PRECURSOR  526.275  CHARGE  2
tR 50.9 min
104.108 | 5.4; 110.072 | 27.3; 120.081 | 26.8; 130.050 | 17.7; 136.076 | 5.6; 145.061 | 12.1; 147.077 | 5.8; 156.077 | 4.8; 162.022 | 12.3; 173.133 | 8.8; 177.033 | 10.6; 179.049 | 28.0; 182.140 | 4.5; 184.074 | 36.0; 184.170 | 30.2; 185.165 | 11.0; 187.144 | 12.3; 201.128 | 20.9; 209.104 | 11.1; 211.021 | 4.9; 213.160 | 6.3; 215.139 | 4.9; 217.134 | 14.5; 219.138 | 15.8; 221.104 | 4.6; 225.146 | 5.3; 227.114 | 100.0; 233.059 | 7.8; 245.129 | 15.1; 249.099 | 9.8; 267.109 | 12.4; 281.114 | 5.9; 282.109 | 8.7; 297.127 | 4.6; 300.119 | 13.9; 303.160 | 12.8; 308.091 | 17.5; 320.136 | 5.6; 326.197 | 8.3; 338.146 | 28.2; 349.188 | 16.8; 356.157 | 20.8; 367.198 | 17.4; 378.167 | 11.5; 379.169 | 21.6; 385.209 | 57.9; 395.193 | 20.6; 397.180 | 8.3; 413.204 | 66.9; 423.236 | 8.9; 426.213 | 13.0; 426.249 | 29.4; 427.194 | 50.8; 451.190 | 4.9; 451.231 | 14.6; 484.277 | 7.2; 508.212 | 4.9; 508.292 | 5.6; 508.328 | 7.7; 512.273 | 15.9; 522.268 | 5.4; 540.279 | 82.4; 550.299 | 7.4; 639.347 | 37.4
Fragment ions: 227.114 y2 | 540.279 y5 | 413.204 b4 | 385.209 a4 | 427.194 y4 | 639.347 y6 | 338.146 y3-H2O | 110.072 imm. H | 356.157 y3 | 395.193 b4-H2O | 512.273 b5 | 451.231 internal IAEH | 300.119 b3 | 267.109 internal EH | 187.144 internal TL-CO | 209.104 y2-H2O | 185.165 internal LV-CO | 249.099 internal EH-H2O | 282.109 b3-H2O | 484.277 a5 | 213.160 internal LV | 522.268 y5-H2O | 215.139 internal TL
Putative peptide: [Gln->pyro-Glu]-QSTLVIAEHA (confidence 99%)
Modified residues: cyclisation to pyroglutamate on the N-terminus; Molecular formula: C46H74N12O16; Matched intensity: 55%; Bonds covered: 6 of 9; Protein: Electron transfer flavoprotein subunit alpha, mitochondrial (Etfa, Q99LC5); Organism: Mus musculus; Stretches of unproven order: Q1-T3, H9-A10

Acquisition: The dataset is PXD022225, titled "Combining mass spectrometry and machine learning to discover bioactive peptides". The sample analysed here came from Mus musculus. The experiment did not involve protease digestion of the sample. Fragmentation: HCD.